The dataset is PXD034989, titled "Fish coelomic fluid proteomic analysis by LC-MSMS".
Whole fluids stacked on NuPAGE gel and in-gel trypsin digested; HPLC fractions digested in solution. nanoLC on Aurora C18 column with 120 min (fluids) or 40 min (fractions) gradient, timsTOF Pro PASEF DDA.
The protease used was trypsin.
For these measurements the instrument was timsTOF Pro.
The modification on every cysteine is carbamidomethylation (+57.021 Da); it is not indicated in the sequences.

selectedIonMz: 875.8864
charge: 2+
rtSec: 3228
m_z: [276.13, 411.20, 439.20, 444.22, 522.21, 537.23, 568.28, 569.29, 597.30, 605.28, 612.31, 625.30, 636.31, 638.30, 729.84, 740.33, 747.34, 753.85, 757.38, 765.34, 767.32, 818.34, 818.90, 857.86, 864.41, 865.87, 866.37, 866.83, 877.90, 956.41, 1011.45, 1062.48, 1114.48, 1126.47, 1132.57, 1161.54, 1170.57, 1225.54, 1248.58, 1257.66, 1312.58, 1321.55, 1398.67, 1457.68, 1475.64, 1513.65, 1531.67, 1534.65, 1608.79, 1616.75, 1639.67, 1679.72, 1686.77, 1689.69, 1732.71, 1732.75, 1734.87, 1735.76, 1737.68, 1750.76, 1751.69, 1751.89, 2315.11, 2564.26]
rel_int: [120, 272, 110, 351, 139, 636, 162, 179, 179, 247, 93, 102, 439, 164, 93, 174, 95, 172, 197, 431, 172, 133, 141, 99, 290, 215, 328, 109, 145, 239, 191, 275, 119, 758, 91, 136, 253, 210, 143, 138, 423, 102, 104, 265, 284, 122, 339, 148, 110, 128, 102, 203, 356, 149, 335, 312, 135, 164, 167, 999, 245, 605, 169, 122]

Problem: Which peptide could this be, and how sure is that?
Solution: AFGYSVDM(ox)VEVGM(ox)EGK
Estimated confidence: high, 99%

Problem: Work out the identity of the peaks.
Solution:
  537.23 y5
  636.31 y6
  765.34 y7
  864.41 y8
  1011.45 y9
  1126.47 y10
  1225.54 y11
  1312.58 y12
  1475.64 y13
  1679.72 y15
  276.13 b3
  439.20 b4
  625.30 b6
  740.33 b7
  747.34 y7-H2O
  1062.48 y10-CH4SO
  1161.54 y11-CH4SO
  1248.58 y12-CH4SO
  411.20 a4
  597.30 a6
  1750.76 parent

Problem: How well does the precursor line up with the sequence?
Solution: Theoretical m/z 875.8868; mass error -0.4 ppm.